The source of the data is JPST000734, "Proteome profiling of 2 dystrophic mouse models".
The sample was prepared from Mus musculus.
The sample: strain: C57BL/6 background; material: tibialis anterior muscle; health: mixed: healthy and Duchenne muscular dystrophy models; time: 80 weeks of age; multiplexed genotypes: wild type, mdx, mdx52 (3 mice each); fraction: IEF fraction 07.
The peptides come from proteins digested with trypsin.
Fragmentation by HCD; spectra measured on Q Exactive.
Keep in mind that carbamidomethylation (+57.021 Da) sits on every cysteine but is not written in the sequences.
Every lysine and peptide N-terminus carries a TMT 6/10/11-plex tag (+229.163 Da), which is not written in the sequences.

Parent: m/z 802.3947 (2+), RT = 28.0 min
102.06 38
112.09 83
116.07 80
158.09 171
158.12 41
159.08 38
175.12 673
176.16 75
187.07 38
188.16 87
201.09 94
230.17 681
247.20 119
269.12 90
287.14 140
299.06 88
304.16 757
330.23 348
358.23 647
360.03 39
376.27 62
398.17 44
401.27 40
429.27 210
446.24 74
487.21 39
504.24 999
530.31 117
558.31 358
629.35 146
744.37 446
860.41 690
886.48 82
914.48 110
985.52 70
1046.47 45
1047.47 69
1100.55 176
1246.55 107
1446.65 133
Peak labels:
E immonium: 102.06
R-NH3 immonium: 112.09
y1-NH3: 158.09
int(AD-CO): 159.08
y1: 175.12
int(AD): 187.07
int(AE): 201.09
cleaved tag: 230.17
y2-NH3: 287.14
y2: 304.16
a1: 330.23
b1: 358.23
a2: 401.27
b2: 429.27
y4-NH3: 487.21
y4: 504.24
a3: 530.31
b3: 558.31
b4: 629.35
b5: 744.37
y8: 860.41
a7: 886.48
b7: 914.48
b8: 985.52
y10: 1046.47
b9: 1100.55
y12: 1246.55
Possible peptides:
  QAEADGLADAEER | 99%
Mods: only the fixed ones; Formula: C62[13C]4H107N18[15N]O27; Monoisotopic mass: 1602.7688 Da; Mass error: +3.7 ppm; Matched intensity: 88%; Cleavages seen: 10 of 12; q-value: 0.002; Species: Mus musculus; Order taken from the database: G6-L7, A10-E11